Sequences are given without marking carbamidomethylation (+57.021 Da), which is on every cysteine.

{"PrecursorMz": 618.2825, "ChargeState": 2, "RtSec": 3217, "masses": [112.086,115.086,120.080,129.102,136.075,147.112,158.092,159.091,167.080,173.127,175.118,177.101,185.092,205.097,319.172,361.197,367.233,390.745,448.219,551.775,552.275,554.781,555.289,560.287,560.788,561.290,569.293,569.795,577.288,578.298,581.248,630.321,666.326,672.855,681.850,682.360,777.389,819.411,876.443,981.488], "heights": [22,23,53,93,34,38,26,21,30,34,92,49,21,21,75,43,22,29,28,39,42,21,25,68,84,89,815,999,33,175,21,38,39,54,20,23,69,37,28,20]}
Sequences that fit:
1. GFRFS[+79.9663]LEGSR [99%]
Calculated mass: 1234.5496 Da
Precursor mass error: +0.7 ppm
Explained intensity: 68%
Protein: Sodium channel protein type 2 subunit alpha (Scn2a, B1AWN6)
Residues whose order the peaks leave open: G1-F2, F4-E7, G8-S9
Assigned peaks: {"precursor-H3PO4^2 13C": 569.795, "precursor-H3PO4^2": 569.293, "y1": 175.118, "y3": 319.172, "y7-H3PO4": 777.389, "immonium F": 120.080, "a2": 177.101, "b3": 361.197, "y6-H3PO4": 630.321, "b7-H3PO4": 819.411, "b5-H3PO4": 577.288, "y1-NH3": 158.092, "immonium R-NH3": 112.086, "b2": 205.097}

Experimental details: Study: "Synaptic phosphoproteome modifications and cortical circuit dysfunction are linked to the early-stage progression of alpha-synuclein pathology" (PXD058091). Material from Mus musculus was analysed. The sample: strain: C57; material: sensorimotor cortex homogenate; treatment: alpha-synuclein preformed fibrils; time: 3 months post-injection; extract: phosphopeptide enrichment (PolyMAC). Proteolytic enzyme: trypsin. Recorded with HCD fragmentation (instrument: Orbitrap Fusion Lumos).